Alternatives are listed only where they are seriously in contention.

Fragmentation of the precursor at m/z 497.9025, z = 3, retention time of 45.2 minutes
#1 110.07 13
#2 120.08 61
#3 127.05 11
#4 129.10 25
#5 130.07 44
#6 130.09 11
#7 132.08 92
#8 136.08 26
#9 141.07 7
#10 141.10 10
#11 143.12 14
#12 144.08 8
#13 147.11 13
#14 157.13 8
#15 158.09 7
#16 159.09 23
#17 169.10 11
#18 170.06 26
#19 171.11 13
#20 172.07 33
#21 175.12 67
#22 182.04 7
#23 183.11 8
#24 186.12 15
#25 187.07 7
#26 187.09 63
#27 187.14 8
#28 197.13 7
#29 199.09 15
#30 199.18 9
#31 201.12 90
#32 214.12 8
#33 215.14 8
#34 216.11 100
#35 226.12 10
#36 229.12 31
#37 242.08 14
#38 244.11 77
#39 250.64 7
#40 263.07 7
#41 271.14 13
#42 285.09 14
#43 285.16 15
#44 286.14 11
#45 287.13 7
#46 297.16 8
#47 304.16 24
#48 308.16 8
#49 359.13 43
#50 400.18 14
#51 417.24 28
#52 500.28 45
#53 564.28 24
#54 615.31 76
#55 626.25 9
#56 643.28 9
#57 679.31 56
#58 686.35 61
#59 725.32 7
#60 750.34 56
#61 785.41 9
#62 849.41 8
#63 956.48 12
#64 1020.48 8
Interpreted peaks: 175.12: y1 +R; 304.16: y2 +E; 417.24: y3 +L; 564.28: y4 +M(ox); 679.31: y5 +D; 750.34: y6 +A; 849.41: y7 +V; 1020.48: y9 +GN; 244.11: b2 +GW; 359.13: b3 +D; 643.28: b6 +LGN; 158.09: y1-NH3; 287.13: y2-NH3; 500.28: y4-CH4SO; 615.31: y5-CH4SO; 686.35: y6-CH4SO; 785.41: y7-CH4SO; 956.48: y9-CH4SO; 626.25: b6-NH3; 725.32: b7-NH3; 216.11: a2; 271.14: int. GNV; 285.16: int. LGN; 286.14: int. DLG; 400.18: int. DLGN; 159.09: immonium W
Candidate peptides: {"GWDLGNVADM(ox)LER": "confident"}
Modified residues: oxidation on M10; Molecular formula: C63H98N18O22S; Calculated monoisotopic mass: 1490.6824 Da; Bond coverage: 10 of 12; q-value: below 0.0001; From protein: DNA gyrase subunit A (gyrA, B6EN41); Residues: 419-431; Observed mass: 1490.686 Da

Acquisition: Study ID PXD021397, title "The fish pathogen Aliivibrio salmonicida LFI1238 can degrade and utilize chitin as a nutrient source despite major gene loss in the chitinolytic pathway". The sample is from Aliivibrio salmonicida LFI1238. Experimental condition: strain: LFI1238; medium: minimal medium with 1% beta-chitin as sole carbon source; time: mid-exponential phase. Proteolytic enzyme: trypsin. Instrument: Q Exactive (fragmentation by HCD).